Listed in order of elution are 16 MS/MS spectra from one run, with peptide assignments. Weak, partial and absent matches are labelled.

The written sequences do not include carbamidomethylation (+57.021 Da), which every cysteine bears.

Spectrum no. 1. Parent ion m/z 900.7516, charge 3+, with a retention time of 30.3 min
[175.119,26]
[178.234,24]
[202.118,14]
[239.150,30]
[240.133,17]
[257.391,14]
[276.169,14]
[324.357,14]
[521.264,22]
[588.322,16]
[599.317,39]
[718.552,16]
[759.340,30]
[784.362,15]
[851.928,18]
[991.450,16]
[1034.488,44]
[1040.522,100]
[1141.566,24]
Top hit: QKSSPVNNHSS[Phospho]PSQTPALCPPETR isolated at M+1 [30%] or QKSS[Phospho]PVNNHSSPSQTPALCPPETR isolated at M+1 [30%] or QKSSPVNNHS[Phospho]SPSQTPALCPPETR isolated at M+1 [10%] or QKS[Phospho]SPVNNHSSPSQTPALCPPETR isolated at M+1 [5%]
Observed mass: 2699.233 Da (M+1 peak)
Explained peaks (top candidate): 175.119 [y1] | 239.150 [b2-H2O] | 240.133 [b2-NH3] | 276.169 [y2] | 599.317 [y5] | 759.340 [y6] | 1040.522 [y9] | 1141.566 [y10]

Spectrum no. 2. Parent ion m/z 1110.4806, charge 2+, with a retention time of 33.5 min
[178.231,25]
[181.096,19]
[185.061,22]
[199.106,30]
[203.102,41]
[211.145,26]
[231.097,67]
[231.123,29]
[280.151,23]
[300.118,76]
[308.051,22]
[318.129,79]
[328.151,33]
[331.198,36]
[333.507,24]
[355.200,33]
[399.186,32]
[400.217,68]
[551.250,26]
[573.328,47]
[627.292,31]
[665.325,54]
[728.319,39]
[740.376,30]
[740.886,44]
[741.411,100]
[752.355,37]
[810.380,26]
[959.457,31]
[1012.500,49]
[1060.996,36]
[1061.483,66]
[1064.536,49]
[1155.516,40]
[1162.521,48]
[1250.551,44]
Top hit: TESVTSGPLSPEGS[Phospho]PSKS[Phospho]PSK isolated at M+1 [80%] or TESVTSGPLSPEGSPS[Phospho]KS[Phospho]PSK isolated at M+1 [5%]
From protein: Beta-adducin (Add2, Q9QYB8)
Organism: Mus musculus
Observed mass: 2218.947 Da (M+1 peak)
Explained peaks (top candidate): 203.102 [a2] | 231.097 [b2] | 300.118 [b3-H2O] | 318.129 [b3] | 331.198 [y3] | 355.200 [int SGPL] | 399.186 [b4-H2O] | 400.217 [y4-H3PO4] | 810.380 [y7] | 959.457 [b10] | 1060.996 [prec-H3PO4++] | 1162.521 [y11-H3PO4]

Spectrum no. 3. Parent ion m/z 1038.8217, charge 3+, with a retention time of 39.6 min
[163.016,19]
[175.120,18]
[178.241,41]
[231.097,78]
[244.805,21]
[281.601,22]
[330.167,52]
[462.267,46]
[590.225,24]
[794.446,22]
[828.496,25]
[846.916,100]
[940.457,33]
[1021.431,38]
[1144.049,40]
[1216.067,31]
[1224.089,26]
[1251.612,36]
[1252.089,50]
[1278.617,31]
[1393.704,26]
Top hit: TEVLAAGSPGENKS[Phospho]PPRPCGLNHSDSLSR isolated at M+1 [80%] or TEVLAAGS[Phospho]PGENKSPPRPCGLNHSDSLSR isolated at M+1 [10%]
From protein: Metal transporter CNNM2 (Cnnm2, Q3TWN3)
Organism: Mus musculus
Observed mass: 3113.443 Da (M+1 peak)
Explained peaks (top candidate): 175.120 [y1] | 231.097 [b2] | 330.167 [b3] | 462.267 [y4] | 846.916 [y15++] | 1144.049 [y21-H3PO4++] | 1216.067 [y23-H3PO4++] | 1251.612 [y24-H3PO4++]

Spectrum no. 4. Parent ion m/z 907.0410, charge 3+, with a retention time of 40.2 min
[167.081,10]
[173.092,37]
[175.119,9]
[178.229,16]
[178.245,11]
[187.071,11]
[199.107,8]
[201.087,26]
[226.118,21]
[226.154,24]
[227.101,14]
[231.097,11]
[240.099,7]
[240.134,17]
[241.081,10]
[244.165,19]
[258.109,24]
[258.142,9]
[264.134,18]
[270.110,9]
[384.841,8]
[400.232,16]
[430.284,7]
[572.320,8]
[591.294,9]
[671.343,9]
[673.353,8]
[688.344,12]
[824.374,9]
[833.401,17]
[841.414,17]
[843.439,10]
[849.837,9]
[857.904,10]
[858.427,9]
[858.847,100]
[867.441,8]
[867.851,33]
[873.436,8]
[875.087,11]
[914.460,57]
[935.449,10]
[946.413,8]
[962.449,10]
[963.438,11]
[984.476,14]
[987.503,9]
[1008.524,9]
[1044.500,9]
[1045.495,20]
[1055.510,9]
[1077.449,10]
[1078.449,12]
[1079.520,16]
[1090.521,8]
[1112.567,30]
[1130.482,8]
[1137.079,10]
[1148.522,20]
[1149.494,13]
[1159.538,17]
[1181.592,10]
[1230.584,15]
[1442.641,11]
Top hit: S[Phospho]GT[Phospho]PPRPGSVTNMQADECTATPQR isolated at M+1 [30%] or SGT[Phospho]PPRPGS[Phospho]VTNMQADECTATPQR isolated at M+1 [20%] or SGT[Phospho]PPRPGSVT[Phospho]NMQADECTATPQR isolated at M+1 [20%] or S[Phospho]GTPPRPGS[Phospho]VTNMQADECTATPQR isolated at M+1 [10%]
Observed mass: 2718.101 Da (M+1 peak)
Explained peaks (top candidate): 175.119 [y1] | 400.232 [y3] | 572.320 [y5] | 673.353 [y6] | 833.401 [y7] | 962.449 [y8] | 1077.449 [y9] | 1078.449 [y9 isotope] | 1130.482 [y10-H2O] | 1148.522 [y10]

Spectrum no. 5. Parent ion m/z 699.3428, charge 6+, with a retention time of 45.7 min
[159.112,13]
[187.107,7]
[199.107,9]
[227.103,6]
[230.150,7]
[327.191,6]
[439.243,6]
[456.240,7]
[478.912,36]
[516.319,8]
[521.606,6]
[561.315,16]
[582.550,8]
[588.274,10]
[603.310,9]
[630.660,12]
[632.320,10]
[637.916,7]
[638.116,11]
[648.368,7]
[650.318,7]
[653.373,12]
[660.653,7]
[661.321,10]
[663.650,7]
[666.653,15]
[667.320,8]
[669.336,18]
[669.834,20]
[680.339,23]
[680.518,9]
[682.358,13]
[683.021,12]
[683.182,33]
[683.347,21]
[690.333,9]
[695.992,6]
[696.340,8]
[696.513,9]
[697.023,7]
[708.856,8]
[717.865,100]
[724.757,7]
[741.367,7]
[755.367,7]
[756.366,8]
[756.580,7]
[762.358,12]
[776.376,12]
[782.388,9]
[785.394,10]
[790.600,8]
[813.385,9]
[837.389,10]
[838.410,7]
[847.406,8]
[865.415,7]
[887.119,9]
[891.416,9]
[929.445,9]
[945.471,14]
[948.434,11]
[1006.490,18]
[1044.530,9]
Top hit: KSVYGLQN[Deamidated]DIRS[Phospho]HSPTHTPTPETKPPTEDELHQQIK isolated at M+1 [60%] or KSVYGLQ[Deamidated]NDIRS[Phospho]HSPTHTPTPETKPPTEDELHQQIK isolated at M+1 [15%] or KSVYGLQNDIRSHS[Phospho]PTHTPTPETKPPTEDELHQQIK isolated at M+2 [10%]
From protein: Regulator of G-protein signaling 7 (Rgs7, O54829)
Organism: Mus musculus
Observed mass: 4190.013 Da (M+1 peak)
Explained peaks (top candidate): 199.107 [b2-NH3] | 327.191 [y5++] | 439.243 [y7-H2O++] | 478.912 [y12+++] | 516.319 [y4] | 521.606 [y13+++] | 630.660 [y16+++] | 648.368 [b6] | 653.373 [y5] | 669.336 [y11++] | 669.834 [y11++ isotope] | 696.340 [prec-NH3^6] | 696.513 [prec-NH3^6 isotope] | 708.856 [y12-H2O++] | 717.865 [y12++] | 741.367 [b13-H3PO4++] | 945.471 [y16++] | 1006.490 [b9] | 1044.530 [y18++]

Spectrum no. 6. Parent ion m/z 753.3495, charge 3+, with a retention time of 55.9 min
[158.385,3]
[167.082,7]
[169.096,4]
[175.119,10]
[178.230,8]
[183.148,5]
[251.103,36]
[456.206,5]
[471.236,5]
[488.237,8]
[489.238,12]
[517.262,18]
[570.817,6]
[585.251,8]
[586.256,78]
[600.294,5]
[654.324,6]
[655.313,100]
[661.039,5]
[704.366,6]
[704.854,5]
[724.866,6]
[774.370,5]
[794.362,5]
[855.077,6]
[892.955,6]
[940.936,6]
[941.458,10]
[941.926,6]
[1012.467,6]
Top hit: unidentified
Observed mass: 2257.027 Da

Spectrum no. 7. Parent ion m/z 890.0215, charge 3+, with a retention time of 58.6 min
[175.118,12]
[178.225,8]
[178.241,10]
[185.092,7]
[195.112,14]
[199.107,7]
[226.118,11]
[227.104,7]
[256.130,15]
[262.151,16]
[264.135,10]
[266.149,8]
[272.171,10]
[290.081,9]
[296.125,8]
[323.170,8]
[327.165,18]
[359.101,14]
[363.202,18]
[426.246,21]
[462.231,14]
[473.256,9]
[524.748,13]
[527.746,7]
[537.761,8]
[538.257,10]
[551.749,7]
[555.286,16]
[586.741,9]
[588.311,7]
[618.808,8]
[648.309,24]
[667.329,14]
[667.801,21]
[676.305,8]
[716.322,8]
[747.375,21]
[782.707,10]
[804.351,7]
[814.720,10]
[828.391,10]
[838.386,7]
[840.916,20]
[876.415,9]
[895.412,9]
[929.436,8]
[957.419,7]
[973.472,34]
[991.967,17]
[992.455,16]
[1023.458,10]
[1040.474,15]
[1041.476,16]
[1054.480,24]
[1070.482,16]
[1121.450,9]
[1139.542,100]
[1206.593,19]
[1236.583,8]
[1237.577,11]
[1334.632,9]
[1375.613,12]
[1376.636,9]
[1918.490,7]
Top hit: ECSLS[Phospho]PKSTS[Phospho]PPPS[Phospho]PEVWAESR [40%] or ECS[Phospho]LS[Phospho]PKSTSPPPS[Phospho]PEVWAESR [10%] or ECS[Phospho]LSPKSTS[Phospho]PPPS[Phospho]PEVWAESR [10%] or ECSLS[Phospho]PKS[Phospho]TSPPPS[Phospho]PEVWAESR [10%]
Observed mass: 2667.043 Da
Explained peaks (top candidate): 175.118 [y1] | 262.151 [y2] | 290.081 [b2] | 359.101 [b3-H2O] | 462.231 [y4] | 618.808 [y11-H3PO4++] | 648.309 [y5] | 667.329 [y12-H3PO4++] | 667.801 [y11++] | 716.322 [y12++] | 747.375 [y6] | 876.415 [y7] | 973.472 [y8] | 1139.542 [y10-H3PO4]

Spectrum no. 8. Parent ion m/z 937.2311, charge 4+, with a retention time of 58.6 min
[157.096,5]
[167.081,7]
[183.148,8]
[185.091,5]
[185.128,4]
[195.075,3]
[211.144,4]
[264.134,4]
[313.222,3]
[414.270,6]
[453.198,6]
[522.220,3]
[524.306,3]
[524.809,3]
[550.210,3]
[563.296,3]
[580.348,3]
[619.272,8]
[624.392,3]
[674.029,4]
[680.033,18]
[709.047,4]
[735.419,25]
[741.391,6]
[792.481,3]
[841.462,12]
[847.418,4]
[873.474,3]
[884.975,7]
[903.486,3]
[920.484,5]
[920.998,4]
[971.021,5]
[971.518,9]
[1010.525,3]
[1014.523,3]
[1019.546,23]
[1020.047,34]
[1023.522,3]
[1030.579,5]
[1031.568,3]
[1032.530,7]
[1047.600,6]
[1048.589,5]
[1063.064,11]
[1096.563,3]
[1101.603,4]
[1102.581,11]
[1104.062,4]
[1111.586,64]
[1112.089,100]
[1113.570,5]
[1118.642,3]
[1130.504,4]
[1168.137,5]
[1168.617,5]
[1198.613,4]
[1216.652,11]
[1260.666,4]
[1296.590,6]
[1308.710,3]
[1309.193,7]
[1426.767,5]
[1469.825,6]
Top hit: IAKTPS[Phospho]PPEEPSPLPSPTASPNHTLAPASPAPVRPR isolated at M+1 [45%] or IAKTPSPPEEPSPLPSPTAS[Phospho]PN[Deamidated]HTLAPASPAPVRPR [45%]
Observed mass: 3744.895 Da (M+1 peak)
Explained peaks (top candidate): 185.128 [b2] | 313.222 [b3] | 414.270 [b4] | 453.198 [int PPEE] | 524.306 [y10++] | 524.809 [y10++ isotope] | 580.348 [b6-H3PO4] | 624.392 [y5] | 735.419 [y14++] | 792.481 [y7] | 903.486 [b9-H3PO4] | 1010.525 [y20-NH3++] | 1030.579 [y10-NH3] | 1032.530 [b10-H3PO4] | 1047.600 [y10] | 1101.603 [y11-NH3] | 1102.581 [y22-NH3++] | 1118.642 [y11] | 1130.504 [b10] | 1296.590 [b12-H2O] | 1426.767 [b14-H3PO4] | 1469.825 [y14]

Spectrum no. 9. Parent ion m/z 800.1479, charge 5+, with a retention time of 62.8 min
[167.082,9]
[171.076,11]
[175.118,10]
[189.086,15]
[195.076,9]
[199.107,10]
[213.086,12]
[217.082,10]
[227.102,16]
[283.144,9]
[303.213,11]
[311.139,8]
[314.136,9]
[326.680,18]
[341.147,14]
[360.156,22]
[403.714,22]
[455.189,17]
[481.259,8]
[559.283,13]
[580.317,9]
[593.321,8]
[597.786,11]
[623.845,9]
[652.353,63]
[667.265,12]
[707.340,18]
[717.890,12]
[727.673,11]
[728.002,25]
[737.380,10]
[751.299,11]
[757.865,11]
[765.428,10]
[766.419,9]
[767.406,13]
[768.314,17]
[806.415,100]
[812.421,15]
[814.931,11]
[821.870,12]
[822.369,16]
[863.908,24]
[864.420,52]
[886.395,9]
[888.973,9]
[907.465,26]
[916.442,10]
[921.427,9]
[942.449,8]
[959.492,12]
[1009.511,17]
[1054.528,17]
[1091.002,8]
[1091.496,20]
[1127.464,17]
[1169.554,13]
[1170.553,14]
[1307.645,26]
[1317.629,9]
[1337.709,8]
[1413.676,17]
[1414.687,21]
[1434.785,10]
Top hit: QS[Phospho]PDEFCHSDFEDASQGSDTRICPPSSLLPHDRK isolated at M+1 [40%] or QSPDEFCHSDFEDASQGS[Phospho]DTRICPPSSLLPHDRK isolated at M+1 [10%] or QSPDEFCHS[Phospho]DFEDASQGSDTRICPPSSLLPHDRK isolated at M+1 [5%]
Observed mass: 3995.703 Da (M+1 peak)
Explained peaks (top candidate): 303.213 [y2] | 326.680 [y5++] | 623.845 [y11++] | 652.353 [y5] | 765.428 [y6] | 888.973 [y15++] | 1009.511 [y18-H2O++] | 1414.687 [y25++]

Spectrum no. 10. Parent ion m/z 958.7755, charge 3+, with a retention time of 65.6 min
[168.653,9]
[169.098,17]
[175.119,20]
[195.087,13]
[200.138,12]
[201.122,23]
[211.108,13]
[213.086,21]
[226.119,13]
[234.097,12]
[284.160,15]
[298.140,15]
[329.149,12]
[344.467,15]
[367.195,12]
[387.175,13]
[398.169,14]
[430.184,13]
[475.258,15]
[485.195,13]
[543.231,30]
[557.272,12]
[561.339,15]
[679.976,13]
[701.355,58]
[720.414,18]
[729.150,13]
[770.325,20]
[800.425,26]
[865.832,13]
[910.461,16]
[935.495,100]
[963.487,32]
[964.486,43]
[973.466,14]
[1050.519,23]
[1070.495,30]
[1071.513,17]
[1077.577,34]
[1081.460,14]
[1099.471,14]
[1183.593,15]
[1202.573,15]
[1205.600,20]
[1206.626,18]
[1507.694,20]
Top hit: AASVRQNSATESADS[Phospho]IEIYVPEAQTR isolated at M+1 [40%] or AASVRQN[Deamidated]SATESADS[Phospho]IEIYVPEAQTR [20%] or AAS[Phospho]VRQNSATESADSIEIYVPEAQTR isolated at M+1 [10%] or AASVRQNS[Phospho]ATESADSIEIYVPEAQTR isolated at M+1 [5%]
Observed mass: 2873.305 Da (M+1 peak)
Explained peaks (top candidate): 175.119 [y1] | 475.258 [y4] | 701.355 [y6] | 800.425 [y7] | 963.487 [y8] | 964.486 [y8 isotope] | 1202.573 [b12]

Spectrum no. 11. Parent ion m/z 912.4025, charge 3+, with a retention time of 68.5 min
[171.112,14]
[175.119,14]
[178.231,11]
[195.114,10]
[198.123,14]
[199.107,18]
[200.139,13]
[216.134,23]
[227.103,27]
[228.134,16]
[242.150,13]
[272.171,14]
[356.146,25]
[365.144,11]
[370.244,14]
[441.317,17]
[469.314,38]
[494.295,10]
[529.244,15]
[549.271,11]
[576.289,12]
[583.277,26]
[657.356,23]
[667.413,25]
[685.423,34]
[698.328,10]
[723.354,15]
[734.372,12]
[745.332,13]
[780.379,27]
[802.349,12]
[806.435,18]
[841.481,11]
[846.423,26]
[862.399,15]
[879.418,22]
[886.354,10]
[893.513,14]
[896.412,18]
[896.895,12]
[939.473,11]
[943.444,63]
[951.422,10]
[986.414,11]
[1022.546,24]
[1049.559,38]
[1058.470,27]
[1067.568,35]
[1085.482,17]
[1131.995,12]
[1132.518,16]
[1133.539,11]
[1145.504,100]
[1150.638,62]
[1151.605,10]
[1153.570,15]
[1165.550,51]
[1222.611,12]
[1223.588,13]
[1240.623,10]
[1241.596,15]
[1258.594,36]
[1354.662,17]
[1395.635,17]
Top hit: ASSKNDLQS[Phospho]PTEHISDYGFGGVMGR isolated at M+2 [75%] or ASSKNDLQSPT[Phospho]EHISDYGFGGVMGR isolated at M+2 [5%]
Observed mass: 2734.186 Da (M+2 peak)
Explained peaks (top candidate): 175.119 [y1] | 576.289 [y6] | 698.328 [y13++] | 723.354 [y7] | 780.379 [y8] | 896.412 [y17-H3PO4++] | 943.444 [y9] | 1058.470 [y10] | 1145.504 [y11] | 1258.594 [y12] | 1395.635 [y13]

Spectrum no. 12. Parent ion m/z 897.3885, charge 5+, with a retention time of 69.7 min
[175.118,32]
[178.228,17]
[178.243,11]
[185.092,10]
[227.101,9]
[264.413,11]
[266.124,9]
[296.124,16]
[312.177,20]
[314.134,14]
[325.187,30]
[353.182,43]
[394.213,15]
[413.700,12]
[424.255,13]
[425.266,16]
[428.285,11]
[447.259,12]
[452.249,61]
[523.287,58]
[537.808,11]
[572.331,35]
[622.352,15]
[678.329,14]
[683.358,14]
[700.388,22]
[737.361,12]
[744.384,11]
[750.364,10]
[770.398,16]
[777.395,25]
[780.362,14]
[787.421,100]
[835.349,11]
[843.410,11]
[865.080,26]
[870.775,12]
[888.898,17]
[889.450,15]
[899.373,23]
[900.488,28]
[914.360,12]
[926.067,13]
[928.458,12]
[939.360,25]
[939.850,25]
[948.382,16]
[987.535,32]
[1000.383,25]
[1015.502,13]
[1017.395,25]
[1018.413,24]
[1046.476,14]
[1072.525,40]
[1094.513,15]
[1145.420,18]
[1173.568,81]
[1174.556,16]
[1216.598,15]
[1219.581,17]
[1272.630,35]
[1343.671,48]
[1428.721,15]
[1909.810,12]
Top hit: QSQCAGRCS[Phospho]PPRCWT[Phospho]PSEPESVHQAPDTQSISQFLHR isolated at M+1 [40%] or QSQCAGRCS[Phospho]PPRCWTPS[Phospho]EPESVHQAPDTQSISQFLHR isolated at M+1 [15%] or QSQCAGRCS[Phospho]PPRCWTPSEPES[Phospho]VHQAPDTQSISQFLHR isolated at M+1 [10%] or QS[Phospho]QCAGRCSPPRCWT[Phospho]PSEPESVHQAPDTQSISQFLHR isolated at M+1 [5%]
Observed mass: 4481.906 Da (M+1 peak)
Explained peaks (top candidate): 175.118 [y1] | 296.124 [int PSE-H2O] | 312.177 [y2] | 314.134 [int PSE] | 394.213 [y6++] | 425.266 [y3] | 572.331 [y4] | 683.358 [y5-NH3] | 700.388 [y5] | 770.398 [y6-NH3] | 787.421 [y6] | 948.382 [b8] | 987.535 [y8] | 1017.395 [b9-H3PO4] | 1428.721 [y12]

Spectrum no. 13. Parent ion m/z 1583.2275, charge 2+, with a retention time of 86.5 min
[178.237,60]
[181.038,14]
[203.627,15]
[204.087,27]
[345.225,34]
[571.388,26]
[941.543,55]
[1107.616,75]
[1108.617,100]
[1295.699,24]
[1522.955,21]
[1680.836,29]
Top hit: DTSSNDINGGVEPTPSTVSTPS[Phospho]PSADLLGLR isolated at M+1 [60%]
Observed mass: 3164.440 Da (M+1 peak)
Explained peaks: 345.225 [y3] | 571.388 [y5] | 941.543 [y9] | 1107.616 [y11-H3PO4] | 1108.617 [y11-H3PO4 isotope] | 1295.699 [y13-H3PO4] | 1680.836 [y16]

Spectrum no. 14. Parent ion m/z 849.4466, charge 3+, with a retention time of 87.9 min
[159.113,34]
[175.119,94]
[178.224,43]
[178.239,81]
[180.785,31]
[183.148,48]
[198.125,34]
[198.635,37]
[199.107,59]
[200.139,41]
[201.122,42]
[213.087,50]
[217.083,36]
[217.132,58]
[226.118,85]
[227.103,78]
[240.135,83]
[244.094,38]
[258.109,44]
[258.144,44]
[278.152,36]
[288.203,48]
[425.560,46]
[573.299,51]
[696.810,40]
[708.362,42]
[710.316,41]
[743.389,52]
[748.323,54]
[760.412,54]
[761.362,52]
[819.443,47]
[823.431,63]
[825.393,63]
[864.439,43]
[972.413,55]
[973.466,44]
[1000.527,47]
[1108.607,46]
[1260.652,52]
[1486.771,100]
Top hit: unassigned
Observed mass: 2545.318 Da

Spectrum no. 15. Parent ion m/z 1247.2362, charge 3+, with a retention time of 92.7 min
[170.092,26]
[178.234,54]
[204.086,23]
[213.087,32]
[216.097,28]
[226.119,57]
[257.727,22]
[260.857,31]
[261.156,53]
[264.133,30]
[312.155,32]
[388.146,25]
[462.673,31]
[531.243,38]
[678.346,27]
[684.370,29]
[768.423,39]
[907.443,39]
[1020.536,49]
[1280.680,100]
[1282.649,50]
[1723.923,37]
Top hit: QSSM[Oxidation]DSEGNFNPQPVDTSNIT[Phospho]IPEKLEYFINK isolated at M+1 [15%] or QSSM[Oxidation]DSEGNFNPQPVDTS[Phospho]NITIPEKLEYFINK isolated at M+1 [15%] or QSSM[Oxidation]DSEGNFNPQPVDT[Phospho]SNITIPEKLEYFINK isolated at M+1 [10%] or QSSM[Oxidation]DS[Phospho]EGNFNPQPVDTSNITIPEKLEYFINK isolated at M+1 [10%]
Observed mass: 3738.687 Da (M+1 peak)
Explained peaks (top candidate): 216.097 [b2] | 261.156 [y2] | 312.155 [int PVD] | 388.146 [int SEGN] | 684.370 [y5] | 1280.680 [y10]

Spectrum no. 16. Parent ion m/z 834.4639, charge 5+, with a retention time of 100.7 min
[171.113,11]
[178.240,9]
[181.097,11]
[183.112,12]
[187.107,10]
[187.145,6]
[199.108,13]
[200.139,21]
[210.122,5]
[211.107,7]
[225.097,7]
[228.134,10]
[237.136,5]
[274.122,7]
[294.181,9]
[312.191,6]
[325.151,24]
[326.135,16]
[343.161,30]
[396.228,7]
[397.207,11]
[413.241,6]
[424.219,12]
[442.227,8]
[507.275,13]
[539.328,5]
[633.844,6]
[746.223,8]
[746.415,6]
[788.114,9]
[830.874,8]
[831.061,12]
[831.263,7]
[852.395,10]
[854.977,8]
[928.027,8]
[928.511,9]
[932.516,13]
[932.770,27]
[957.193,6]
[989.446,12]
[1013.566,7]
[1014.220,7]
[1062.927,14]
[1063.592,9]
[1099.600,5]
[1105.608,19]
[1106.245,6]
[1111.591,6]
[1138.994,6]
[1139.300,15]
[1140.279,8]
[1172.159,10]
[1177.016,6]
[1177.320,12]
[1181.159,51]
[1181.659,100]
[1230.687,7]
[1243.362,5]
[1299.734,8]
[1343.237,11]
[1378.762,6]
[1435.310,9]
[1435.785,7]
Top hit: QVDVPTLTGAFGILASHVPTLQVLRPGLVVVHTEDGTTTK isolated at M+1 [45%] or QVDVPTLTGAFGILASHVPTLQ[Deamidated]VLRPGLVVVHTEDGTTTK [10%]
Observed mass: 4167.283 Da (M+1 peak)
Explained peaks (top candidate): 200.139 [a2] | 210.122 [b2-H2O] | 211.107 [b2-NH3] | 228.134 [b2] | 294.181 [int PTL-H2O] | 312.191 [int PTL] | 325.151 [b3-H2O] | 326.135 [b3-NH3] | 343.161 [b3] | 413.241 [int PTLT] | 424.219 [b4-H2O] | 442.227 [b4] | 507.275 [y5] | 852.395 [y8] | 989.446 [y9] | 1013.566 [y29+++] | 1111.591 [b11-H2O] | 1172.159 [y22-H2O++] | 1181.159 [y22++] | 1181.659 [y22++ isotope] | 1230.687 [y23++]

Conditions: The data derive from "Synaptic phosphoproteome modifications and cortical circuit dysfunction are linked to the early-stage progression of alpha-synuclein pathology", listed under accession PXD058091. This sample is of Mus musculus origin. Conditions of this sample: strain: C57; material: sensorimotor cortex homogenate; treatment: alpha-synuclein preformed fibrils; time: 3 months post-injection; extract: phosphopeptide enrichment (PolyMAC). Proteolytic enzyme: trypsin. Note that the data were acquired on Orbitrap Fusion Lumos with HCD fragmentation.